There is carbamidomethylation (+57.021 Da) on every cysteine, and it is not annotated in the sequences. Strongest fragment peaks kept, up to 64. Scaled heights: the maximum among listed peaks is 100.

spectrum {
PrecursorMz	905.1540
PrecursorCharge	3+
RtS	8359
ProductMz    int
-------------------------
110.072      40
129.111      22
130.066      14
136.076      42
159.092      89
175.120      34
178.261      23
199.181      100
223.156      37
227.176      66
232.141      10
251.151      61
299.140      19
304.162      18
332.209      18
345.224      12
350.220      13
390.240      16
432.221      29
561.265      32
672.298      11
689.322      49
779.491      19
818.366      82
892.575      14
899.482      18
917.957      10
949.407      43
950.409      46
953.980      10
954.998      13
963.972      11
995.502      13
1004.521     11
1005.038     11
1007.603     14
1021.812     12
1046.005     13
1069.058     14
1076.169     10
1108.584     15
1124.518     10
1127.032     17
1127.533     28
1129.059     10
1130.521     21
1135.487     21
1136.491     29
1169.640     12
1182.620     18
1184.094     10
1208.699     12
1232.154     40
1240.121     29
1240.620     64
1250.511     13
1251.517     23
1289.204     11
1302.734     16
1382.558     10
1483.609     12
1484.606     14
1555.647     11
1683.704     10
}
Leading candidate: HLVNLEVVNTYEGTHDIHALIIGR
ID confidence: 0.99
Other possibilities: none close
Monoisotopic mass: 2712.4347 Da
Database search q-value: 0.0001
From protein: glutaryl-CoA dehydrogenase (ETF) (gcdH, Q2K0R4)
Position in protein: 362-385
Taxon: Rhizobium etli
Order not fixed by the main ion series: H1-L2, N4-L5, E6-V7, V8-E12, G13-H15, H18-I21
Ion assignments: y1 (175.120), y2 (232.141), y3 (345.224), y7 (779.491), y8 (892.575), y9 (1007.603), y12 (1302.734), y17 2+ (954.998), y19 2+ (1069.058), y21 2+ (1182.620), y22 2+ (1232.154), b2 (251.151), b3 (350.220), b3-H2O (332.209), a2 (223.156), prec-NH3 3+ (899.482), H immonium (110.072), Y immonium (136.076)

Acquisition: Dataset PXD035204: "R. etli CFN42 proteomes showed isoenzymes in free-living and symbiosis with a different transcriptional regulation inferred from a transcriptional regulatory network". Species of origin: Rhizobium etli CFN 42. Conditions of this sample: strain: CFN42; material: free-living cells; setting: free-living culture; time: 6 h growth; medium: minimal medium with ammonium chloride and succinate. The peptides come from proteins digested with trypsin. For these measurements the instrument was LTQ and fragmentation was done by HCD.